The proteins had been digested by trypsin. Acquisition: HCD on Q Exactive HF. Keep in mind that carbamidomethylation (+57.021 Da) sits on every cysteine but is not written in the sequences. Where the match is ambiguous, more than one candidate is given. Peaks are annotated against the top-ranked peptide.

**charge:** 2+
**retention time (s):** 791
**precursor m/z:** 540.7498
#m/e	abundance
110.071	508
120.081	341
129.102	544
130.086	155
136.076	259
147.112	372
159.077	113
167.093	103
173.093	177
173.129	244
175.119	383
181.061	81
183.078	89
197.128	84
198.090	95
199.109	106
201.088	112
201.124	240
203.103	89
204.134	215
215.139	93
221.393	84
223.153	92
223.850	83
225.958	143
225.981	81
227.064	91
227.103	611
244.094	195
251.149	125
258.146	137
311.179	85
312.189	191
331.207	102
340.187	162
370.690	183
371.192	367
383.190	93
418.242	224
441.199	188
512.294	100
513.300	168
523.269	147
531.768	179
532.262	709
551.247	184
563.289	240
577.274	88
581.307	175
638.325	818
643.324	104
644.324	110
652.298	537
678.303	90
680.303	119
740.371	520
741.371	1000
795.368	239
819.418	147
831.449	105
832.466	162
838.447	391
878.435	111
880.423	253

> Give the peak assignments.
{"y1": 147.112, "y2": 204.134, "y5": 551.247, "y6": 652.298, "y7^2": 383.190, "y8": 880.423, "b2": 201.088, "y1-H2O": 129.102, "y1-NH3": 130.086, "b2-H2O": 183.078, "a2": 173.093}

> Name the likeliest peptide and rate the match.
EADITTMDGK (0.99)
Looks chimeric with: QDSLGYSGVR (2+, m/z 541.27): y1 175.119, b2 244.094, y3 331.207, y4 418.242, y5 581.307, y6 638.325, y8 838.447